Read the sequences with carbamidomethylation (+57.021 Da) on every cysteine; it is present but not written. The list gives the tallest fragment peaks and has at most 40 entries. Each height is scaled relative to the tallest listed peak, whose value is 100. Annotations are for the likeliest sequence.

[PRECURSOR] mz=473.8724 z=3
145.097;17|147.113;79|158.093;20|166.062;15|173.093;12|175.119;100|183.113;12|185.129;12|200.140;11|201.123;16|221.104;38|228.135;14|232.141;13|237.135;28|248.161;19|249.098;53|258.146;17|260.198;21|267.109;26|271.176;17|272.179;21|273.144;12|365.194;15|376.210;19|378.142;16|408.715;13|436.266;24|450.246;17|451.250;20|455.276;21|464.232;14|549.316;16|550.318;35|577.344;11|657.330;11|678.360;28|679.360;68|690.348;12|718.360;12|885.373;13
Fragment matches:
m/z 147.113: y1
m/z 258.146: y2-NH3
m/z 228.135: b2
m/z 885.373: y7
m/z 200.140: a2
Interpretation: VQFCHEDDNQK
Certainty: 90%
Could also be: n/a
Modifications: only the fixed ones; Elemental formula: C58H86N18O22S; Calculated monoisotopic mass: 1418.5885 Da; Share of listed intensity explained: 14%; Protein match: Desmocollin 2 (Dsc2, D3ZJR7)

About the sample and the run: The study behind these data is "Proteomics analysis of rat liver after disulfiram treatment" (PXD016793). Species: Rattus norvegicus. Experimental condition: strain: Sprague-Dawley; material: liver; treatment: disulfiram; dose: 100 mg/kg body weight; medium: standard diet; time: 12 weeks. Enzymatic digestion was performed using trypsin. Note that the data were acquired on Q Exactive with HCD fragmentation.